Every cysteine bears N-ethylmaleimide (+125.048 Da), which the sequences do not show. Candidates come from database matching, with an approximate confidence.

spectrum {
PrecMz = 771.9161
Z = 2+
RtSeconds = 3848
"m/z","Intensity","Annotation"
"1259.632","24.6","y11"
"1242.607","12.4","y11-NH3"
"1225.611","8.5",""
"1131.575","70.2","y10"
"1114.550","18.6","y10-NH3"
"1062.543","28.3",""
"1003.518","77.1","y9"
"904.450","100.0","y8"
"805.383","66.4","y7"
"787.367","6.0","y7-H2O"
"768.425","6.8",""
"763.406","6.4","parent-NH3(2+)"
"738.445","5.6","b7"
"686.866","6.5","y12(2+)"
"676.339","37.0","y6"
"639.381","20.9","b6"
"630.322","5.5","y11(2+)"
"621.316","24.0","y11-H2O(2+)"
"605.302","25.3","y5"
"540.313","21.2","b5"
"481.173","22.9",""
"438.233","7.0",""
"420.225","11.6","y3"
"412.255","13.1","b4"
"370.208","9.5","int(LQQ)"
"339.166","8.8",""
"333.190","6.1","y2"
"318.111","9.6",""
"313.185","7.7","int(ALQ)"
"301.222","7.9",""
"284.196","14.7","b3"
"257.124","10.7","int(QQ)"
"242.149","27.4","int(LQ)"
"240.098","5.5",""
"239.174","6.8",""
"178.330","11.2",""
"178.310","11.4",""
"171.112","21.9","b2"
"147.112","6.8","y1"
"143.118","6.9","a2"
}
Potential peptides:
1. VALQQVVEAGQSWK	confident, 99%
Mods: none; Monoisotopic mass: 1541.8202 Da; Error: -1.6 ppm; Intensity explained: 83%; Neutral mass: 1541.818 Da; Order not fixed by the main ion series: V1-A2, G10-Q11

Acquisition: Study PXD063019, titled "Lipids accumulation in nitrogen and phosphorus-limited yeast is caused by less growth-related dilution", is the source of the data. Organisms in this study: Yarrowia lipolytica and Rhodotorula toruloides. Conditions of this sample: strain: IFO0880; material: cells; method: label-free data-dependent acquisition, Orbitrap Fusion Lumos. Digestion of the proteins employed trypsin. How were the ions fragmented? By HCD.